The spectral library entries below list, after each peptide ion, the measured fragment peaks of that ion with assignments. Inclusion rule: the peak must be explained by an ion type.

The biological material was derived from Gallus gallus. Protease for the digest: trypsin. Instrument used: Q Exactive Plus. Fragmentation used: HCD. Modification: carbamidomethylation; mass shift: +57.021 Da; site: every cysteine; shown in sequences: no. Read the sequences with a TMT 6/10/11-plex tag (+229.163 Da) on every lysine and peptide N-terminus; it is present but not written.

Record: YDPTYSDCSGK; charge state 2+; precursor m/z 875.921
136.076, 22 (imm. Y)
230.170, 559 (whole tag)
365.239, 88 (a(1))
376.275, 97 (y(1))
393.233, 136 (b(1))
433.297, 79 (y(2))
508.260, 999 (b(2))
520.329, 57 (y(3))
605.313, 20 (b(3))
680.360, 224 (y(4))
706.361, 47 (b(4))
795.385, 76 (y(5))
866.915, 112 (precursor-H2O++)
869.417, 42 (b(5))
882.416, 124 (y(6))
1045.490, 83 (y(7))
1071.485, 120 (b(7))
1146.518, 38 (y(8))
1243.582, 552 (y(9))
1358.612, 75 (y(10))
1375.562, 21 (b(10))
Est. probability: 99%

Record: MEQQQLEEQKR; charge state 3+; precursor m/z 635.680
101.071, 227 (imm. Q)
112.087, 95 (imm. R-NH3)
175.118, 633 (y(1))
230.169, 999 (whole tag)
330.721, 212 (y(3)++)
333.214, 76 (a(1))
361.210, 231 (b(1))
395.240, 320 (y(4)++)
490.251, 395 (b(2))
516.302, 84 (y(6)++)
618.311, 389 (b(3))
630.005, 253 (precursor-NH3+++)
643.405, 99 (y(3)-NH3)
644.360, 89 (y(8)++)
708.391, 236 (y(9)++)
746.365, 261 (b(4))
772.443, 105 (y(4)-NH3)
772.913, 364 (y(10)++)
789.471, 100 (y(4))
987.508, 121 (b(6))
1031.610, 169 (y(6))
1245.582, 154 (b(8))
Est. probability: 99%

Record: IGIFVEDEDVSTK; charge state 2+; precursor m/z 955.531
230.169, 999 (whole tag)
315.258, 309 (a(1))
343.253, 356 (b(1))
376.274, 282 (y(1))
400.273, 448 (b(2))
477.322, 131 (y(2))
485.364, 193 (a(3))
513.357, 483 (b(3))
564.354, 343 (y(3))
660.425, 413 (b(4))
663.419, 414 (y(4))
759.497, 194 (b(5))
778.449, 132 (y(5))
888.540, 83 (b(6))
907.491, 173 (y(6))
946.515, 96 (precursor-H2O++)
947.025, 125 (precursor-NH3++)
1003.565, 254 (b(7))
1022.519, 150 (y(7))
1151.557, 181 (y(8))
1247.627, 357 (b(9))
1250.614, 84 (y(9))
1346.685, 81 (b(10))
1397.682, 178 (y(10))
1567.787, 148 (y(12))
Est. probability: 99%

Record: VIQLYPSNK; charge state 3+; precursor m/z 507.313
101.071, 80 (imm. Q)
136.075, 999 (imm. Y)
157.097, 62 (internal-PS-CO)
185.092, 50 (internal-PS)
230.170, 289 (whole tag)
301.243, 74 (a(1))
329.237, 189 (b(1))
337.704, 164 (y(4)++)
376.275, 213 (y(1))
414.326, 14 (a(2))
442.322, 273 (b(2))
473.289, 19 (y(2)-NH3)
490.316, 180 (y(2))
542.385, 58 (a(3))
559.337, 35 (y(3)-H2O)
570.380, 903 (b(3))
577.349, 334 (y(3))
655.467, 113 (a(4))
656.387, 35 (y(4)-H2O)
657.377, 31 (y(4)-NH3)
674.402, 635 (y(4))
683.464, 523 (b(4))
818.537, 18 (a(5))
846.522, 59 (b(5))
Est. probability: 99%